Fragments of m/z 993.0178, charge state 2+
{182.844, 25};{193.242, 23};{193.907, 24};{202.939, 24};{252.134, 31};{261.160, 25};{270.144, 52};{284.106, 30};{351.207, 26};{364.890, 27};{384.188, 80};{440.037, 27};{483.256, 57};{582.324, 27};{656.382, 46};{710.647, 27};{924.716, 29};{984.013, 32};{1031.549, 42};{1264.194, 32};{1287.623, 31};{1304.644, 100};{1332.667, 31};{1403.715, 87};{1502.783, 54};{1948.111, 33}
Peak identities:
y6 656.382
y9 +HTH 1031.549
y12 +GSE 1304.644
y13 +V 1403.715
y14 +V 1502.783
b2 +(ac)-NL 270.144
b3 +N 384.188
b4 +V 483.256
b5 +V 582.324
y12-NH3 1287.623
b2-H2O 252.134
precursor-H2O++ 984.013
Leading candidate: (ac)-NLNVVVGSEHTHGAQKPR
Probability correct: 0.40
Measured neutral mass: 1984.021 Da

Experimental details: The sample analysed here came from Flavobacterium johnsoniae UW101. Sample conditions: strain: UW101; extract: SDS-PAGE gel bands, trypsin digest. Proteins were digested with trypsin. The mass spectrometer was Orbitrap Fusion Lumos.